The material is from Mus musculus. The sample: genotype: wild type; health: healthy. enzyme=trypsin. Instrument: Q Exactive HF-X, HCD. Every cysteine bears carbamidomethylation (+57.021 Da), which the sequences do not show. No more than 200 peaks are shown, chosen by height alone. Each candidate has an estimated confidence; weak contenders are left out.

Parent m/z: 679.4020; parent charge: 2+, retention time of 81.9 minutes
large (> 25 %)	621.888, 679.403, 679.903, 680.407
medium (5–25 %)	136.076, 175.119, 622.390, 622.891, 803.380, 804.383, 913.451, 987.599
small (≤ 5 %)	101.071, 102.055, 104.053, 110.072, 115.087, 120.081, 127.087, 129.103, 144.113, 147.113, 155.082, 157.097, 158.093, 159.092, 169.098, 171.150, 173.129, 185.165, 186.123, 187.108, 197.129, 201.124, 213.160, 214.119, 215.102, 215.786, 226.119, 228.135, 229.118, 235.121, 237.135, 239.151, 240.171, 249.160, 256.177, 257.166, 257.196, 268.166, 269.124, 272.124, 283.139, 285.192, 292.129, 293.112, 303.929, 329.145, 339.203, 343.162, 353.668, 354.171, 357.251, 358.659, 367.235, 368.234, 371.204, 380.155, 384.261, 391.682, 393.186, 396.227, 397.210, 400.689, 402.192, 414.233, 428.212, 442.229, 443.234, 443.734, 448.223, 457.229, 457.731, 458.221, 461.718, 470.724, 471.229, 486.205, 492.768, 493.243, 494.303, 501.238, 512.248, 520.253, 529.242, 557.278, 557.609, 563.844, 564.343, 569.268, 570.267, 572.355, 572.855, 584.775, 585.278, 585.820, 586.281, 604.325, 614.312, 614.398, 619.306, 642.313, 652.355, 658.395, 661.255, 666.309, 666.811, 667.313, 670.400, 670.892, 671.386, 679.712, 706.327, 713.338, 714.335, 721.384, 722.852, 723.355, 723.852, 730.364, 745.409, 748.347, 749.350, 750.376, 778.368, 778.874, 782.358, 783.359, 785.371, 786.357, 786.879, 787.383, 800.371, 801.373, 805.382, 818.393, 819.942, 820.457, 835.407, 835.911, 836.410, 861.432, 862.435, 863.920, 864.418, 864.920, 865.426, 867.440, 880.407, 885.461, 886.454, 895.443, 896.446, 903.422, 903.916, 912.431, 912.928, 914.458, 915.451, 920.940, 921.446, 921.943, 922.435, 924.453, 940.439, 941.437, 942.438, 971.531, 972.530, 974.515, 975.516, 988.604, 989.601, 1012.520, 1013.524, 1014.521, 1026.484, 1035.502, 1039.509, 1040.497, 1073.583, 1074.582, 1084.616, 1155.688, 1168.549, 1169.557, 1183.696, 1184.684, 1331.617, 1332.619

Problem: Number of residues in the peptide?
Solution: It has 12 residues.

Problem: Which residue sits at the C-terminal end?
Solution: That is arginine (R).

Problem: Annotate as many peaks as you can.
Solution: 175.119 -> y(1) | 614.398 -> y(6) | 987.599 -> y(9) | 494.303 -> y(9)^2 | 572.355 -> y(10)^2 | 621.888 -> y(11)^2 | 215.102 -> b(2) | 371.204 -> b(3) | 971.531 -> b(9) | 1084.616 -> b(10) | 158.093 -> y(1)-NH3 | 256.177 -> y(2)-H2O | 563.844 -> y(10)-NH3^2 | 187.108 -> a(2) | 670.400 -> precursor-H2O^2 | 670.892 -> precursor-NH3^2 | 679.403 -> precursor^2 | 228.135 -> internal VGA | 136.076 -> imm. Y | 564.343 -> y(10)-NH3^2+i | 572.855 -> y(10)^2+i | 622.390 -> y(11)^2+i | 622.891 -> y(11)^2+2i | 679.903 -> precursor^2+i | 680.407 -> precursor^2+2i | 972.530 -> b(9)+i | 988.604 -> y(9)+i | 989.601 -> y(9)+2i

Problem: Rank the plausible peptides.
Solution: DVRPYIVGAIVR
Posterior probability: 99%
Probably co-isolated: YQGHVGASLVVGGVDLNGPQLYEVHPHGSYSR/5 at m/z 679.34, with 292.129 -> b(2) | 512.248 -> y(4) | 569.268 -> y(5) | 585.278 -> b(5) | 706.327 -> y(6) | 713.338 -> b(7) | 800.371 -> b(8) | 803.380 -> y(7) | 913.451 -> b(9) | 940.439 -> y(8) | 1012.520 -> b(10) | 1039.509 -> y(9) | 1168.549 -> y(10) | 1331.617 -> y(11)